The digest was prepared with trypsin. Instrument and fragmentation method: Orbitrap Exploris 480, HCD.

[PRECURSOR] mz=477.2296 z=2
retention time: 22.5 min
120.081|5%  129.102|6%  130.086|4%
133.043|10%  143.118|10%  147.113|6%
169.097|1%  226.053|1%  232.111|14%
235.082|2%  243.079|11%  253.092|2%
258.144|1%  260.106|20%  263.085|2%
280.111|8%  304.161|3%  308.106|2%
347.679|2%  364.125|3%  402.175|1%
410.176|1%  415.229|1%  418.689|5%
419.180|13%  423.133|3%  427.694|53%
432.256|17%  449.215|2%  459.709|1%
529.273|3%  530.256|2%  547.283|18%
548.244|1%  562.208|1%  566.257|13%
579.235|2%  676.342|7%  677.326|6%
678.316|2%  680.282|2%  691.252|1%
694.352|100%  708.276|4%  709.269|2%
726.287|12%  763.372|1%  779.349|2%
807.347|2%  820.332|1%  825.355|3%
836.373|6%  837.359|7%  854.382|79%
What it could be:
1. VC(cam)FDREK (confidence 99%)
Theoretical neutral mass: 952.4437 Da
Bonds covered: 5 of 6
Precursor neutral mass: 952.445 Da
Order not fixed by the main ion series: R5-E6
Peak annotations: 120.08 [immonium F], 129.10 [y1-18], 130.09 [y1-17], 133.04 [immonium C(cam)], 147.11 [y1], 232.11 [a2], 258.14 [y2-18], 260.11 [b2], 280.11 [int. C(cam)F-28], 308.11 [int. C(cam)F], 347.68 [y5^2], 415.23 [y3-17], 418.69 [y6-18^2], 419.18 [y6-17^2], 423.13 [int. C(cam)FD], 427.69 [y6^2], 432.26 [y3], 529.27 [y4-18], 530.26 [y4-17], 547.28 [y4], 548.24 [int. FDRE], 579.24 [int. C(cam)FDR], 676.34 [y5-18], 677.33 [y5-17], 694.35 [y5], 779.35 [a6], 807.35 [b6], 836.37 [y6-18], 837.36 [y6-17], 854.38 [y6]